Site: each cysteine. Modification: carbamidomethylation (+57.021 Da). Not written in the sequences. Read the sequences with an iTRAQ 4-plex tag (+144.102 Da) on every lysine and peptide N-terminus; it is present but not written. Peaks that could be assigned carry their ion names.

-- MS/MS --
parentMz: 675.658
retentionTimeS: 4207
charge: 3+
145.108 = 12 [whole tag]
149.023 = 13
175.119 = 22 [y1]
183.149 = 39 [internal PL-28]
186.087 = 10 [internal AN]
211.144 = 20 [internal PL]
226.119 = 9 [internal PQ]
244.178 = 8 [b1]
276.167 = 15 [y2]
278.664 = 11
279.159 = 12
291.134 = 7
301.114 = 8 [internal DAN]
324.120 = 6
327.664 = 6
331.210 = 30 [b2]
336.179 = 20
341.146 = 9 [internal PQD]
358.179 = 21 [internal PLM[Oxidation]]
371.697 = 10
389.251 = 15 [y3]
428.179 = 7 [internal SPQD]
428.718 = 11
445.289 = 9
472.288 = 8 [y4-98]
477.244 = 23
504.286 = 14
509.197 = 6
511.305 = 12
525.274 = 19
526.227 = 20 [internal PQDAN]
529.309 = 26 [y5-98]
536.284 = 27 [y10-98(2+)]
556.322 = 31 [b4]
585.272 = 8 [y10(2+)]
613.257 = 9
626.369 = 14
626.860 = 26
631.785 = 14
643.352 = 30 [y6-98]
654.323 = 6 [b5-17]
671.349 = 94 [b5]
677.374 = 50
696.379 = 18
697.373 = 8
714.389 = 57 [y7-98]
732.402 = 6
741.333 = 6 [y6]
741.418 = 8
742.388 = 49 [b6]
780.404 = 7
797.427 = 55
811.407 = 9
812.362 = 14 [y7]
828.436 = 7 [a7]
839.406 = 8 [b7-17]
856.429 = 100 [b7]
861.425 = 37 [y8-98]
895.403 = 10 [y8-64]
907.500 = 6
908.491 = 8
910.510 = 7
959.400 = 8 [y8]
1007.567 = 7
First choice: VSPQDANPLM[Oxidation]ANGT[Phospho]LTR
How sure: confident, 98%
Also possible: none
PTMs: oxidation on M10 and phosphorylation on T14 | Formula: C78[13C]3H138N24[15N]O31PS | Share of listed intensity explained: 64% | Bond coverage: 12 of 16 | Protein: Catenin delta-1 (CTNND1, O60716) | Residues: 46-62 | Species: Homo sapiens

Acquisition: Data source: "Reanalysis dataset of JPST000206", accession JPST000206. Material from Homo sapiens was analysed. enzyme=trypsin. Acquisition instrument: LTQ Orbitrap Velos.